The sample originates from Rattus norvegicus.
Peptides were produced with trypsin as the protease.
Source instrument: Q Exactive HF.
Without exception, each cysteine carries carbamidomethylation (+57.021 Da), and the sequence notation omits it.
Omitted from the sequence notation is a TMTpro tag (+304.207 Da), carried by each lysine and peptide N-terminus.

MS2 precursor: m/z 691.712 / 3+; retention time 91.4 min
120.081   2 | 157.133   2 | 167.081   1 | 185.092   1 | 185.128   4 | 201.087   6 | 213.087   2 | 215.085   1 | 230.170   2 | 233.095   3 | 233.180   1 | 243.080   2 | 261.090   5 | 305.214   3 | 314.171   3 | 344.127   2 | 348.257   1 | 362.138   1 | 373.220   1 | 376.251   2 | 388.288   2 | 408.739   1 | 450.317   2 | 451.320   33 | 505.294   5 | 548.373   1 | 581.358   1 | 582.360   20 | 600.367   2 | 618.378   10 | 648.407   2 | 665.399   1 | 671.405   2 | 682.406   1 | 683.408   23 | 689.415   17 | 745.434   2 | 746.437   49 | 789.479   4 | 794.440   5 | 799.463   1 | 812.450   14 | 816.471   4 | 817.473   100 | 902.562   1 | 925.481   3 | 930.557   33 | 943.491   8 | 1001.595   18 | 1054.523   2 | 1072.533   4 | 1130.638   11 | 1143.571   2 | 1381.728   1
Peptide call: AELAGALAEMETMK
Conf.: 99%
Calculated monoisotopic mass: 2072.1143 Da | Intensity explained: 93% | Cleavages seen: 13 of 13 | Species: Rattus norvegicus
Annotated peaks: {"y1": 451.32, "y2": 582.36, "y3": 683.41, "y4": 812.45, "y5": 943.49, "y6": 1072.53, "y7": 1143.57, "b1": 376.25, "b2": 505.29, "b3": 618.38, "b4": 689.42, "b5": 746.44, "b6": 817.47, "b7": 930.56, "b8": 1001.60, "b9": 1130.64, "y3-H2O": 665.40, "y4-H2O": 794.44, "y5-H2O": 925.48, "y6-H2O": 1054.52, "b3-H2O": 600.37, "b4-H2O": 671.41, "b6-H2O": 799.46, "a1": 348.26, "a6": 789.48, "a7": 902.56, "internal LA-CO": 157.13, "internal LA": 185.13, "internal AE": 201.09, "internal TM-H2O": 215.09, "internal TM": 233.10, "internal EM-H2O": 243.08, "internal EM": 261.09, "internal ELA": 314.17, "internal MET-H2O": 344.13, "internal MET": 362.14, "tag ion": 305.21}